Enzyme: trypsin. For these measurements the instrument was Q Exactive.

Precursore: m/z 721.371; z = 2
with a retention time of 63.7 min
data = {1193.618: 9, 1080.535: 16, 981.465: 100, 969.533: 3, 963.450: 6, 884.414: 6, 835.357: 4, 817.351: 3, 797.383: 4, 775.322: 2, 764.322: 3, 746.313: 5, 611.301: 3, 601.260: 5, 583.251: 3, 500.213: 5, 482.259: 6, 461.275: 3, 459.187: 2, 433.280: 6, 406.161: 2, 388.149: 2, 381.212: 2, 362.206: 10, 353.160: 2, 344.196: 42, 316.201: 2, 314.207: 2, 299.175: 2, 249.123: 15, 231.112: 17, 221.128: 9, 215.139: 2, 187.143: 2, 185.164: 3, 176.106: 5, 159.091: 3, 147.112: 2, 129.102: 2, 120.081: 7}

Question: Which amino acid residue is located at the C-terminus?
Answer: Lysine, i.e. K.

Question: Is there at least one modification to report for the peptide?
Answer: No modifications to list.

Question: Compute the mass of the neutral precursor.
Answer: Take the m/z, subtract 1.00728, multiply what remains by 2, and you get 1440.727 Da.

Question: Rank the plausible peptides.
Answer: FTIVPSWETYAK, 99%

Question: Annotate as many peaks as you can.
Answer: F immonium (120.081), y(1)-H2O (129.102), y(1) (147.112), W immonium (159.091), int. TI-CO (187.143), int. TI (215.139), a(2) (221.128), b(2)-H2O (231.112), b(2) (249.123), int. TIV (314.207), b(3)-H2O (344.196), b(3) (362.206), y(3) (381.212), a(4) (433.280), b(4) (461.275), y(4) (482.259), int. PSWE (500.213), int. PSWET (601.260), y(5) (611.301), int. PSWETY (764.322), y(6) (797.383), y(7) (884.414), y(8)-H2O (963.450), y(8) (981.465), y(9) (1080.535), y(10) (1193.618)